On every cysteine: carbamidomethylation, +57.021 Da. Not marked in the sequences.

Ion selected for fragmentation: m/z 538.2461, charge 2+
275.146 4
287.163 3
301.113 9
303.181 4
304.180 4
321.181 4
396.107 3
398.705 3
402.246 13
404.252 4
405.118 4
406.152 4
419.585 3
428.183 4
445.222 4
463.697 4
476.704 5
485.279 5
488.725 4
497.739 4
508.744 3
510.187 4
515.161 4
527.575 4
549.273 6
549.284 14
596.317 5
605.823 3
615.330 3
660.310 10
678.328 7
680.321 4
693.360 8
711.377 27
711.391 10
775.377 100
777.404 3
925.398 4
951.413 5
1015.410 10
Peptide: ADNPEM(ox)VAGR, 99%
Mods: oxidation on M6
Molecular formula: C42H70N14O17S
Mass error: +1.2 ppm
Order not shown by the fragments: A1-D2, A8-R10
Fragment ions: 303.181 (y3), 402.246 (y4), 549.284 (y5), 275.146 (y5^2), 678.328 (y6), 775.377 (y7), 445.222 (y8^2), 301.113 (b3), 660.310 (y6-H2O), 711.377 (y7-CH4SO), 510.187 (b5-NH3)

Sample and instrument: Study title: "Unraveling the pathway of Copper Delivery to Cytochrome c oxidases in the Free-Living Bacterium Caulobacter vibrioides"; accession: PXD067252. Organism of origin: Caulobacter vibrioides NA1000. The study examines how Caulobacter vibrioides delivers copper to its aa3-type and cbb3-type cytochrome c oxidases, including the roles of the FixI ATPase, the PccA chaperone, CtaG and the outer membrane receptor TccA. Label-free proteomics compared whole-cell proteomes of wild type and Cu-trafficking or oxidase mutants, and of cells grown aerobically or microaerobically in PYE medium. Recorded for this sample: strain: NA1000; material: whole cells. Digestion: trypsin. Spectrometer: timsTOF Pro.